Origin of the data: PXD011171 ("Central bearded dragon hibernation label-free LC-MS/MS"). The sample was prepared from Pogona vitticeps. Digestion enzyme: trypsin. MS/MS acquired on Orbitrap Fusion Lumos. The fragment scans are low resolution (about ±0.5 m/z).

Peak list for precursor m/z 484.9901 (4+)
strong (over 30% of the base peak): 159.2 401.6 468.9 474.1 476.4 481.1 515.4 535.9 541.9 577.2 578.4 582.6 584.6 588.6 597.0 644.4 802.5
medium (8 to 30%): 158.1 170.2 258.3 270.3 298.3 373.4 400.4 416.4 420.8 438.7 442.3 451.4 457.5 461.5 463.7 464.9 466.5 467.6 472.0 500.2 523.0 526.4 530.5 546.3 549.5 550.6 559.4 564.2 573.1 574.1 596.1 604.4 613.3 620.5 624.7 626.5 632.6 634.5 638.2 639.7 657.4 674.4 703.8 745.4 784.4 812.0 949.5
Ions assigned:
- 158.1: b2++
- 159.2: imm. W
- 298.3: b2-NH3
- 400.4: y3
- 515.4: y4
- 541.9: y14+++
- 584.6: y15+++
- 597.0: b10++
- 604.4: y10++
- 644.4: y5
- 703.8: y12++
- 745.4: y6
- 784.4: y7-H2O
- 802.5: y7
- 812.0: y14++
- 949.5: y8
Ranked matches:
- WKSEKAEEFGTEDRPK (99%)
Modifications: none
Chemical formula: C85H129N23O29
Calculated mass: 1935.9327 Da
Precursor error: -0.7 ppm
Intensity explained: 32%
Taxon: Pogona vitticeps
Residues the ladder does not order: S3-E4, K5-A6, R14-K16